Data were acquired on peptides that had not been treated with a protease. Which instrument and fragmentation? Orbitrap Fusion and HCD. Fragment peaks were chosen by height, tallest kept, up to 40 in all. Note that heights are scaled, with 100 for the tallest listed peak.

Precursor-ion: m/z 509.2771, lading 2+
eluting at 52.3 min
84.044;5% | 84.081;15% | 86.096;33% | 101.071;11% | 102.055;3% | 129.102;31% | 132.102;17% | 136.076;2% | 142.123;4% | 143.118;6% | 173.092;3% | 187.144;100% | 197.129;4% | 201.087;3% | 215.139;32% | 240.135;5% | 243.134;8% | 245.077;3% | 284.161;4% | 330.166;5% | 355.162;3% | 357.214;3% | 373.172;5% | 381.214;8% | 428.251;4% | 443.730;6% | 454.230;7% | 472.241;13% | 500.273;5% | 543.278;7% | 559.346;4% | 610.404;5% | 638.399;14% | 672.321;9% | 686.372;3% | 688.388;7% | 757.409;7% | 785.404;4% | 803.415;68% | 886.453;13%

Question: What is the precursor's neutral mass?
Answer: The calculation (m/z − 1.00728) × 2 returns 1016.540 Da.

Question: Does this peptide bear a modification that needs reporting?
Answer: No modification to report.

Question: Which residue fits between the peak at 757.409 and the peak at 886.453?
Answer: Gap 129.044: glutamate (E), residue mass 129.043.

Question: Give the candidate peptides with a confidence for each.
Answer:
- TLDEKVAEL, probability 99%

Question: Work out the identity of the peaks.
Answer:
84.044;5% [immonium E-H2O] | 84.081;15% [immonium K-NH3] | 86.096;33% [immonium L/I] | 101.071;11% [?] | 102.055;3% [immonium E] | 129.102;31% [?] | 132.102;17% [y1] | 136.076;2% [?] | 142.123;4% [?] | 143.118;6% [?] | 173.092;3% [int AE-CO] | 187.144;100% [a2] | 197.129;4% [b2-H2O] | 201.087;3% [int AE] | 215.139;32% [b2] | 240.135;5% [?] | 243.134;8% [y2-H2O] | 245.077;3% [int DE] | 284.161;4% [?] | 330.166;5% [b3] | 355.162;3% [int DEK-H2O] | 357.214;3% [int EKV] | 373.172;5% [int DEK] | 381.214;8% [?] | 428.251;4% [int EKVA] | 443.730;6% [b8 2+] | 454.230;7% [?] | 472.241;13% [int DEKV] | 500.273;5% [prec-H2O 2+] | 543.278;7% [?] | 559.346;4% [y5] | 610.404;5% [?] | 638.399;14% [?] | 672.321;9% [?] | 686.372;3% [b6] | 688.388;7% [y6] | 757.409;7% [b7] | 785.404;4% [y7-H2O] | 803.415;68% [y7] | 886.453;13% [b8]

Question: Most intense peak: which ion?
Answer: The annotation at m/z 187.144 is a2, which stands for the first 2 residues (TL), charge 1+, minus CO.

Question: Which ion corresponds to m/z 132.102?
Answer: The ion y1 accounts for m/z 132.102: the last residue (L), charge 1+.

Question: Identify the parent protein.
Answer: Melanoma-associated antigen C2 (MAGEC2, Q9UBF1), residues 140 to 148.

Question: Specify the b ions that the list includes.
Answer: b2, b3, b6, b7 and b8.